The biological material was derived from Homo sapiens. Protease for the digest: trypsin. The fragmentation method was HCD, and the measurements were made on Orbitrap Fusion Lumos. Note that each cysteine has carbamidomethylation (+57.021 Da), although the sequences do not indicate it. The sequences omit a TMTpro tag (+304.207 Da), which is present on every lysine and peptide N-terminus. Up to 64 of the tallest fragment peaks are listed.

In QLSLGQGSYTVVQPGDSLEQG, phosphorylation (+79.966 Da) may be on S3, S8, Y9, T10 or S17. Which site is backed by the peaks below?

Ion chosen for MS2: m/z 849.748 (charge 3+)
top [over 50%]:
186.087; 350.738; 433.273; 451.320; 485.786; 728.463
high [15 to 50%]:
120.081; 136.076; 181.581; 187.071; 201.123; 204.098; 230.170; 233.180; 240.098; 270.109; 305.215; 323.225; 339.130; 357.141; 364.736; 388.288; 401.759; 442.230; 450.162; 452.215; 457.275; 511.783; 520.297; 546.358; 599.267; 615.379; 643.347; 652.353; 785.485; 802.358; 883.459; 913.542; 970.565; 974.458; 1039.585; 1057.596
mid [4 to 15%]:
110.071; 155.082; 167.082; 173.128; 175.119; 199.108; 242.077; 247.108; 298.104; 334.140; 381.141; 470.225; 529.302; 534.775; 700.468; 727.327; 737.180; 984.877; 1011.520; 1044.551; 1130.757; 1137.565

It is S3, and not S8, that fits b5 at 883.459 and b6 at 1011.520. Supporting ion data: b5 at 883.459 and b6 at 1011.520. Fit: S3, not Y9. Putting the modification on S3 matches b5 at 883.459 and b6 at 1011.520; putting it on T10 does not. The answer is S3, corresponding to QLS(+79.97)LGQGSYTVVQPGDSLEQG.

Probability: 99%
Peak labels: immonium Y 136.08, y2-H2O 186.09, y2-NH3 187.07, y2 204.10, int(PGD) 270.11, cleaved tag 305.22, int(PGDS) 357.14, b1 433.27, int(PGDSL) 470.23, b2 546.36, int(PGDSLE) 599.27, b3-H3PO4 615.38, b4-H3PO4 728.46, b5-H3PO4 785.49, y8 802.36, b5 883.46, b6-H3PO4 913.54, b7-H3PO4 970.57, b6 1011.52, b8-H3PO4 1057.60, b8-H2O 1137.57